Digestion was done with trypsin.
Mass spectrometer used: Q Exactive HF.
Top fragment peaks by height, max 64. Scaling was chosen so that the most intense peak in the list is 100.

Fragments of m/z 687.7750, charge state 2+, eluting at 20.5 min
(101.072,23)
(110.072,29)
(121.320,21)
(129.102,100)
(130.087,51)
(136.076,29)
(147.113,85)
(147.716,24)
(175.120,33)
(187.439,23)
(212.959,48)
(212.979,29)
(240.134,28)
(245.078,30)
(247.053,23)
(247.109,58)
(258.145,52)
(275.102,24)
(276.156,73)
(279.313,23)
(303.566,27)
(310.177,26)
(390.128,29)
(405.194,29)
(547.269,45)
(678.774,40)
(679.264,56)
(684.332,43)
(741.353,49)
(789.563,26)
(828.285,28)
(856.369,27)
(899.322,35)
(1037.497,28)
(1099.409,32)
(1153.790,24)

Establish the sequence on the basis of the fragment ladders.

For precursor m/z 687.7750 and charge 2+: neutral mass 1373.535 Da.

y series, read from the C-terminus, beginning at water plus a proton (19.018):
y1 147.113: +128.095 = K
y2 276.156: +129.043 = E
y3 405.194: +129.038 = E
y5 547.269: +142.075 = a gap consistent with A + A
y6 684.332: +137.063 = H
y7 741.353: +57.021 = G
y8 856.369: +115.016 = D
Difference between MH+ and the last y ion: 518.17 = a gap that this step does not resolve

b ions in order from the N-terminus, measured from a proton (1.007):
b? 275.102: +274.095 = a gap that this step does not resolve
b? 390.128: +115.026 = D
b? 828.285: +438.157 = a gap that this step does not resolve
b? 899.322: +71.037 = A
b? 1099.409: +200.087 = perhaps A + E (order unknown)
From the last b ion to the whole peptide (MH+ - H2O): 257.12 = perhaps A + W, or E + K (order unknown)

From b 390.128, y 856.369 and the neutral mass: 129.05 = E
From b 899.322, y 405.194 and the neutral mass: 71.03 = A

These singly charged ions give only part of the sequence: <gap 274.095>DEDGHAAEEK.

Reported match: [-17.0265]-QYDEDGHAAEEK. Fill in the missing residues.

274.095 Da is [-17.0265]-QY, whose residues add up to 274.095.
Calculated mass 1373.537 Da; observed 1373.535 Da.

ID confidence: near certain
Matched peaks: {"imm. Q": 101.072, "imm. H": 110.072, "y1-H2O": 129.102, "y1-NH3": 130.087, "imm. Y": 136.076, "y1": 147.113, "DE internal": 245.078, "a2": 247.109, "y2-H2O": 258.145, "b2": 275.102, "y2": 276.156, "b3": 390.128, "y3": 405.194, "y5": 547.269, "prec-H2O 2+": 678.774, "prec-NH3 2+": 679.264, "y6": 684.332, "y7": 741.353, "b7": 828.285, "y8": 856.369, "b8": 899.322, "b10": 1099.409}